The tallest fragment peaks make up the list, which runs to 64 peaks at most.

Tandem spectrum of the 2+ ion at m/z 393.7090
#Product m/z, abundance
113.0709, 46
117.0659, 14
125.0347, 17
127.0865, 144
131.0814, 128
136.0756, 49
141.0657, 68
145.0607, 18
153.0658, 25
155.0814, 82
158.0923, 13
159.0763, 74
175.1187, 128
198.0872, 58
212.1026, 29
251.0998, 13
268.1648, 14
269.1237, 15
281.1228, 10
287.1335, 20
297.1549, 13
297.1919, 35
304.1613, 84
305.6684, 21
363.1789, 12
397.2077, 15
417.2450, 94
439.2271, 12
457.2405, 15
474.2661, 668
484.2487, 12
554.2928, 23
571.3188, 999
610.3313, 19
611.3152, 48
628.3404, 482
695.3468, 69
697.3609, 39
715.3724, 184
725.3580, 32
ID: ASGPGLER
Assignment confidence: 0.99
Alternative assignments: none
Molecular formula: C32H55N11O12; Calculated mass: 785.4032 Da; Mass error: +0.4 ppm; Bonds covered: 7 of 7; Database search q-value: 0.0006; Observed mass: 785.403 Da; Residues whose order the peaks leave open: none
Interpreted peaks:
117.0659 → int. SG-CO
127.0865 → int. GP-CO
131.0814 → a2
141.0657 → b2-H2O
145.0607 → int. SG
155.0814 → int. GP
158.0923 → y1-NH3
159.0763 → b2
175.1187 → y1
198.0872 → b3-H2O
212.1026 → int. GPG
268.1648 → int. PGL
287.1335 → y2-NH3
304.1613 → y2
305.6684 → y6-H2O++
397.2077 → int. PGLE
417.2450 → y3
457.2405 → y4-NH3
474.2661 → y4
554.2928 → y5-NH3
571.3188 → y5
610.3313 → y6-H2O
611.3152 → y6-NH3
628.3404 → y6
697.3609 → y7-H2O
715.3724 → y7

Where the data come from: The peptides come from proteins digested with trypsin. Recorded on Orbitrap Fusion Lumos.